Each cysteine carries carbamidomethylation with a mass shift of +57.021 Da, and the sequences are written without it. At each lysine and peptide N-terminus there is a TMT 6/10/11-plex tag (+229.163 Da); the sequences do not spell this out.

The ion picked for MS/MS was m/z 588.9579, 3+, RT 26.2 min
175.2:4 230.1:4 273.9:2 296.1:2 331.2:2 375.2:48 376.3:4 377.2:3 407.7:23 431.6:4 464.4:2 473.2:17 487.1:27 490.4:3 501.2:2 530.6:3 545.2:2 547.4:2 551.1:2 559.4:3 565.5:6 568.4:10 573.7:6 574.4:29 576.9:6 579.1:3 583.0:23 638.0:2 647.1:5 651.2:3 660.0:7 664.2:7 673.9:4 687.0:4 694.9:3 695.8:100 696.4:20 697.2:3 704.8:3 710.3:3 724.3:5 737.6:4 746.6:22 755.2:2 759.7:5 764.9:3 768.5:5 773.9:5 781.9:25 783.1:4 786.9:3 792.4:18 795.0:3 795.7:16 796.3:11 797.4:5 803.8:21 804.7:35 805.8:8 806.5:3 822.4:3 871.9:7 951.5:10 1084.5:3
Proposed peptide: FSTVTGESGSADTVR plus a sodium ion in place of a proton (+21.982 Da), site not determined - strong
Source protein: Catalase (Cat, P24270)
Protein positions: 113-127
Organism: Mus musculus
Neutral mass: 1763.852 Da
Peaks accounted for:
  175.2 y1
  375.2 y3
  376.3 y3 isotope
  473.2 y4-NH3
  487.1 b7^2
  490.4 y4
  547.4 b3-H2O
  559.4 b9^2
  565.5 b3
  583.0 p-H2O^3
  694.9 y14^2
  695.8 b12^2
  746.6 b13^2
  792.4 y8
  795.7 b14^2
  822.4 b6

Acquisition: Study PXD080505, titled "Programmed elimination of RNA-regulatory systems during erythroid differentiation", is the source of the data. Organisms in this study: Homo sapiens and Mus musculus. Experimental condition: material: sorted blood reticulocytes; method: TMT multiplexed, SPS-MS3 with FAIMS; fraction: BPRP fraction 03. Enzymatic digestion was performed using trypsin. Fragmentation mode: CID. Fragment masses are of low resolution, good to about 0.5 m/z.